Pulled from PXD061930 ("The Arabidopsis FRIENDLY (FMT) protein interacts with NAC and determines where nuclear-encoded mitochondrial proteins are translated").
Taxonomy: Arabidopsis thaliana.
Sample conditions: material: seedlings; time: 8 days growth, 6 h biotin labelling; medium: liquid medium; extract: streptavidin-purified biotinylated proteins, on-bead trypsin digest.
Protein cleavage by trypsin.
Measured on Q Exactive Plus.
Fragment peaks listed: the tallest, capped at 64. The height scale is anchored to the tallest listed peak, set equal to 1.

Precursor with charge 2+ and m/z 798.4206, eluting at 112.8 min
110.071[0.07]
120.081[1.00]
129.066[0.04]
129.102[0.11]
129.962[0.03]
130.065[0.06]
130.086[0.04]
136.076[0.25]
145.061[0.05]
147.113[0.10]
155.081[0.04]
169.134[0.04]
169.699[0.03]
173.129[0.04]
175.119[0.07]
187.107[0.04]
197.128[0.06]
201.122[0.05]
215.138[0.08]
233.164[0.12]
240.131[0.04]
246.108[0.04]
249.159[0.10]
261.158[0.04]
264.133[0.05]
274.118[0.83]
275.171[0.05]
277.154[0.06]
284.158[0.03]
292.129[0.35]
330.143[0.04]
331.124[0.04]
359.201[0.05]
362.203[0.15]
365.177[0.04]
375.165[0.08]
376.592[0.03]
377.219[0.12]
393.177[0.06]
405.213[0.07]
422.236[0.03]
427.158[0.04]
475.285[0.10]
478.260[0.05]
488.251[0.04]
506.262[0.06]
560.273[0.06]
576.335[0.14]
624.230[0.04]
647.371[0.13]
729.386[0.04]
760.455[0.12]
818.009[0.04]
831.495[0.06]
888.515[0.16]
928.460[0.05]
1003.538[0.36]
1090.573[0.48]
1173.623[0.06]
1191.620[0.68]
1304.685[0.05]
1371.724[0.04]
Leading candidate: GSFITSN(deam)GALATLSGAK [0.99]
Mods: deamidation on N7
Molecular formula: C69H114N18O25
Calculated mass: 1594.8203 Da
Share of listed intensity explained: 76%
Backbone bonds with an ion: 14 of 16
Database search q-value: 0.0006
Explained peaks: 120.081 = immonium F; 274.118 = b3-18; 1191.620 = y13; 1090.573 = y12; 1003.538 = y11; 292.129 = b3; 888.515 = y10; 362.203 = y4; 576.335 = y6; 647.371 = y7; 760.455 = y8; 233.164 = FI-28 internal; 377.219 = a4; 129.102 = y1-18; 147.113 = y1; 475.285 = y5; 215.138 = IT internal; 405.213 = b4; 506.262 = b5; 831.495 = y9; 197.128 = IT-18 internal; 201.122 = y2-17; 264.133 = a3; 145.061 = b2; 275.171 = y3; 130.086 = y1-17; 488.251 = b5-18; 331.124 = SN(deam)GA internal; 129.066 = GA internal; 261.158 = FI internal